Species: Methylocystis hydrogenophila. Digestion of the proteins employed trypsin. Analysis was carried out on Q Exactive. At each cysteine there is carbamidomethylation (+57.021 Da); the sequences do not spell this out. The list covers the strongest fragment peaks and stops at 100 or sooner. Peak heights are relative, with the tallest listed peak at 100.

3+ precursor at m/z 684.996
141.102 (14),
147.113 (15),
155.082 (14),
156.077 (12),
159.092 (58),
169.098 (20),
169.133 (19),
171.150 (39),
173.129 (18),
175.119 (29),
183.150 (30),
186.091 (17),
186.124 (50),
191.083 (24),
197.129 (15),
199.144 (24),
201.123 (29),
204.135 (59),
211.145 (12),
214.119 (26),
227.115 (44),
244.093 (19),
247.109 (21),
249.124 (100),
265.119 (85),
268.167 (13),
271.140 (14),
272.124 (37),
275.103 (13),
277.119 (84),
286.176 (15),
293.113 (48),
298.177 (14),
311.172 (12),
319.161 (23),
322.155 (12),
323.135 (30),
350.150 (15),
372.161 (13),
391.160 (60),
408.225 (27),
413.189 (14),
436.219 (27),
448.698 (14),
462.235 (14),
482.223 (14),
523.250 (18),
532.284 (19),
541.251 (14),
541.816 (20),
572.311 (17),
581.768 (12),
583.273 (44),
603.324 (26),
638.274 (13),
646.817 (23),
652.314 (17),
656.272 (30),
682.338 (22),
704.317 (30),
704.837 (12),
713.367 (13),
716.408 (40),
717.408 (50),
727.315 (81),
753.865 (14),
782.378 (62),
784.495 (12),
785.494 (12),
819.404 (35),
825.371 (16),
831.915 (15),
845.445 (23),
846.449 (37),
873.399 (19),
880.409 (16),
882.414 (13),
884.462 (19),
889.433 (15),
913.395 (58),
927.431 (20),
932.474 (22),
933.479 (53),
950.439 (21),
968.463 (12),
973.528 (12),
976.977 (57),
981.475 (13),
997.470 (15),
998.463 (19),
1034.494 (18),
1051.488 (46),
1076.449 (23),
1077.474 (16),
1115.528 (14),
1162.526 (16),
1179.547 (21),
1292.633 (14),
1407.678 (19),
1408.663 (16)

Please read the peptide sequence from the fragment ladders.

The neutral mass is 2051.966 Da for the 3+ precursor at m/z 684.996.

y-ion ladder, read starting at the C-terminus, from H2O plus a proton (19.018):
y1 147.113: +128.095 = K
y2 204.135: +57.022 = G
y3 319.161: +115.026 = D
y4 482.223: +163.062 = Y
y5 583.273: +101.050 = T
y6 682.338: +99.065 = V
y7 819.404: +137.066 = H
y8 950.439: +131.035 = M
y9 1051.488: +101.049 = T
y10 1179.547: +128.059 = Q
y11 1292.633: +113.086 = L/I
MH+ minus the last y ion: 760.34 = an unassigned stretch

The b ions, taken from the N-terminus, build up from a proton (1.007):
b2 277.119: +276.112 = possibly E + F (order not shown)
b3 391.160: +114.041 = N

Joining the ladders at b 391.160 and y 1292.633: 370.19 = an unassigned stretch

The steps fix [gap 276.112]N[gap 370.19]LQTMHVTYDGK, where a mass stands for residues that they leave open. Leu and Ile weigh the same, so both are written L.

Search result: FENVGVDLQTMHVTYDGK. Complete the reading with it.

FE accounts for the 276.112 gap (calc. 276.111).
VGVD accounts for the 370.19 gap (calc. 370.185).
Calculated mass 2051.962 Da; observed 2051.966 Da.

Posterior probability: 0.99
Matched peaks:
  147.113 y_1
  186.124 y_2-H2O
  204.135 y_2
  249.124 a_2
  271.140 internal-NVG
  272.124 internal-GVD
  277.119 b_2
  319.161 y_3
  391.160 b_3
  482.223 y_4
  581.768 y_10-NH3^2
  583.273 y_5
  646.817 y_11^2
  682.338 y_6
  753.865 y_13^2
  782.378 y_14^2
  819.404 y_7
  831.915 y_15^2
  950.439 y_8
  1051.488 y_9
  1162.526 y_10-NH3
  1179.547 y_10
  1292.633 y_11